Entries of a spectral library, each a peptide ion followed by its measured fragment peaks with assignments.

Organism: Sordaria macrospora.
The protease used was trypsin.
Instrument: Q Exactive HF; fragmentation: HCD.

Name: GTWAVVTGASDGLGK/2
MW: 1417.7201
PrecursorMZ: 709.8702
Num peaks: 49
120.081 5
129.103 17 y(1)-H2O+
130.065 7
130.087 5 y(1)-NH3+
132.081 4
136.076 7
141.066 6 b(2)-H2O+
141.102 7
144.080 7
159.078 8 b(2)+
159.092 100 W immonium
169.098 4
171.092 5
186.124 5 y(2)-H2O+
187.086 9
188.071 16
204.134 21 y(2)+
223.138 6
258.124 22 internal-WA
299.135 5
327.144 40 b(3)-H2O+
345.154 28 b(3)+
357.188 5 internal-WAV
374.240 31 y(4)+
398.184 6 b(4)-H2O+
399.194 5
416.192 39 b(4)+
487.260 5
489.268 6 y(5)+
497.252 17 b(5)-H2O+
515.257 9 b(5)+
576.297 15 y(6)+
647.332 18 y(7)+
704.355 38 y(8)+
765.981 4
787.381 4 y(9)-H2O+
803.187 4
805.406 46 y(9)+
806.565 4
886.460 4 y(10)-H2O+
904.476 60 y(10)+
911.215 5
916.421 4
1003.548 29 y(11)+
1004.538 9
1013.468 10
1014.456 5
1074.571 17 y(12)+
1075.555 5
Confidence in the match: 99%

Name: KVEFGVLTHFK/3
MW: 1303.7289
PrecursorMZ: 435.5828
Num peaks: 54
98.984 72
110.072 36 H immonium
120.081 63 F immonium
120.393 9
129.103 95 y(1)-H2O+
130.087 13 y(1)-NH3+
141.103 13
142.662 8
145.097 13
147.113 15 y(1)+
167.837 10
175.119 15
183.149 18
199.181 75
201.043 10
201.123 18
210.950 16
229.120 10
239.113 63
249.046 11
257.139 16
268.165 50
285.136 35
294.181 46 y(2)+
298.922 11
334.143 9
352.196 17 internal-LTH
357.214 13 b(3)+
362.862 16
372.850 11
373.207 83
376.895 12
380.873 15
386.183 38 internal-THF
402.246 14
416.850 63
417.847 9
431.241 42 y(3)+
433.207 12 internal-VEFG
473.283 93
474.263 12
532.288 100 y(4)+
533.301 17
561.301 48 b(5)+
586.372 54
632.378 13 a(6)+
644.362 63
660.371 21 b(6)+
699.454 19
757.440 36
932.159 10
1179.441 9
1297.085 10
1345.761 10
Confidence in the match: 99%